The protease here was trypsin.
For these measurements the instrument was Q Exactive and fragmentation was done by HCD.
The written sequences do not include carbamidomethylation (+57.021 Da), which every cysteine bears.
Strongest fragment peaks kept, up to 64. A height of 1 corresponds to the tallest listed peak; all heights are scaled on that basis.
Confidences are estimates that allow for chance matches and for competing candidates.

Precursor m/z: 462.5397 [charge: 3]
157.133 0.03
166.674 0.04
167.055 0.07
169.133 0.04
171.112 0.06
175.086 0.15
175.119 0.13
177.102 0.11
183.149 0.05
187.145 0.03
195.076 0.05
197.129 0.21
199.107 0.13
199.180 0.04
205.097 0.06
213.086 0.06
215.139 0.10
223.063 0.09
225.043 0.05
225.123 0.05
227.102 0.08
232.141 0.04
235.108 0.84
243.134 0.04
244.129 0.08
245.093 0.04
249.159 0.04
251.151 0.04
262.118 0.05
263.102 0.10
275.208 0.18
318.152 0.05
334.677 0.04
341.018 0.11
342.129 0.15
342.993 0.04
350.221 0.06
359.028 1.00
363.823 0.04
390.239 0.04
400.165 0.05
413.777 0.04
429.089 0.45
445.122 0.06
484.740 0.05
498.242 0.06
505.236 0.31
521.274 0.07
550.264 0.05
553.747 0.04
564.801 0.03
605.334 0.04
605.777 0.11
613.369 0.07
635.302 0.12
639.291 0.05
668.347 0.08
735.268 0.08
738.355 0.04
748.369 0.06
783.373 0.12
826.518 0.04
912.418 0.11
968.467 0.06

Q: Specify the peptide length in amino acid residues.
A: A total of 11 residues.

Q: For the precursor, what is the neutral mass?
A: 1384.597 Da, found by subtracting 1.00728 from the m/z and multiplying the difference by 3.

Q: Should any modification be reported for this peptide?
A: No, nothing to report.

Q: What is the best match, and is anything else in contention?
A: DFNPEDFMDKK (99%)

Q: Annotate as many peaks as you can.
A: 275.208 is y2 | 390.239 is y3 | 521.274 is y4 | 668.347 is y5 | 334.677 is y5²⁺ | 783.373 is y6 | 912.418 is y7 | 505.236 is y8²⁺ | 263.102 is b2 | 553.747 is y9-NH3²⁺ | 245.093 is b2-H2O | 235.108 is a2 | 342.129 is internal-PED | 735.268 is internal-PEDFMD

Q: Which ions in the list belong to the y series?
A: y2, y3, y4, y5, y6, y7 and y8.

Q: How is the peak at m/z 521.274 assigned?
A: Ion: y4. m/z: 521.274. Corresponds to the last 4 residues (MDKK), charge 1+.

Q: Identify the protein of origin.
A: 3-oxoacyl-[acyl-carrier-protein] synthase 2 (fabF, O67612), residues 57 to 67.